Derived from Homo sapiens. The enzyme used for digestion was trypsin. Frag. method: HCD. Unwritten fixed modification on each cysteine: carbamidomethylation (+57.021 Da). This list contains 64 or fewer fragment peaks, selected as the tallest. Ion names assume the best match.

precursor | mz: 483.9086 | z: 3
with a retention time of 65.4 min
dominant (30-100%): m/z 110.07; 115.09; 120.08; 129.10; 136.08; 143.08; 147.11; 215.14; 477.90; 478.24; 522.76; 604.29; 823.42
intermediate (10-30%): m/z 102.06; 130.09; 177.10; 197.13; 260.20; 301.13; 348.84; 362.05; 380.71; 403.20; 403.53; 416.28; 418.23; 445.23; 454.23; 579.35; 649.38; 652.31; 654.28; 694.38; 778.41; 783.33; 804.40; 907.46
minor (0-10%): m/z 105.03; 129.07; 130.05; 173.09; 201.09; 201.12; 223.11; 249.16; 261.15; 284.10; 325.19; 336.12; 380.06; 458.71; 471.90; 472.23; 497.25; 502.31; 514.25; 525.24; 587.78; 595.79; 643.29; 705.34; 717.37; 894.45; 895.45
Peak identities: {"147.11": "y1", "502.31": "y5", "649.38": "y6", "325.19": "y6++", "778.41": "y7", "907.46": "y8", "454.23": "y8++", "522.76": "y9++", "348.84": "y9+++", "604.29": "y10++", "403.20": "y10+++", "652.31": "b11++", "129.10": "y1-H2O", "130.09": "y1-NH3", "380.71": "y7-H2O++", "445.23": "y8-H2O++", "514.25": "y9-NH3++", "525.24": "b4-H2O", "654.28": "b5-H2O", "783.33": "b6-H2O", "643.29": "b11-H2O++", "102.06": "a1", "215.14": "a2", "477.90": "parent-H2O+++", "129.07": "int AG", "301.13": "int YH", "110.07": "immonium H", "120.08": "immonium F", "136.08": "immonium Y", "403.53": "y10+++ 13C", "478.24": "parent-H2O+++ 13C"}
Ranking:
1. ELYHEEFARAGK - confident, 99%
Modified residues: none | Precursor error: -0.6 ppm | Matched intensity: 65% | Residues whose order the peaks leave open: E1-L2, A8-G11